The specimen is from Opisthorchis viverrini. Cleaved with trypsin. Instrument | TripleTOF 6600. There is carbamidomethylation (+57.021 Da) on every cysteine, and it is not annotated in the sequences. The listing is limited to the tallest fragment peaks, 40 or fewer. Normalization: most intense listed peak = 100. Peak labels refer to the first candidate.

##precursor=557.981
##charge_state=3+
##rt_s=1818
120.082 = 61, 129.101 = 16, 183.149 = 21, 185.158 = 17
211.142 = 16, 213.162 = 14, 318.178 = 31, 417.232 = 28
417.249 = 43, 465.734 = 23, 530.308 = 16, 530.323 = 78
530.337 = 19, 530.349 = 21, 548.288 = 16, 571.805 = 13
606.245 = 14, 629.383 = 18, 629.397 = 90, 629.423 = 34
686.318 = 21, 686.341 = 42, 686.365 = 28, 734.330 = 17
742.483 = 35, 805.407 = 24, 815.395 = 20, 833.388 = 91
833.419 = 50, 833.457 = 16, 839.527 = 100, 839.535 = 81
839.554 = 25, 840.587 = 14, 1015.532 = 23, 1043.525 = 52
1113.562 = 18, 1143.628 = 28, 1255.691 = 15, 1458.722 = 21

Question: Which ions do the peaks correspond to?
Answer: y3 (318.178); y4 (417.249); y5 (530.323); y6 (629.397); y7 (742.483); y8 (839.535); b6 (686.341); b7 (833.419); b8(2+) (465.734); b9 (1043.525); b10(2+) (571.805); b11 (1255.691); y1-H2O (129.101); b2-NH3 (211.142); b7-H2O (815.395); a7 (805.407); internal LV (213.162); immonium F (120.082)

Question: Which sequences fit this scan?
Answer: VKDVDEFPLVLVGNK
Estimated confidence: secure, 99%

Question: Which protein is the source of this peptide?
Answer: small monomeric GTPase (T265_07457, A0A074ZNU8), residues 205 to 219; the same sequence is also encoded elsewhere (other genes: 1).

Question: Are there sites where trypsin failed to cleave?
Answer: Missed cleavage count: 1; located after K2.

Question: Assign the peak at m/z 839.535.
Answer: It is y8 at m/z 839.535: the last 8 residues (PLVLVGNK), charge 1+.

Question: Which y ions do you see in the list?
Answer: y3, y4, y5, y6, y7 and y8.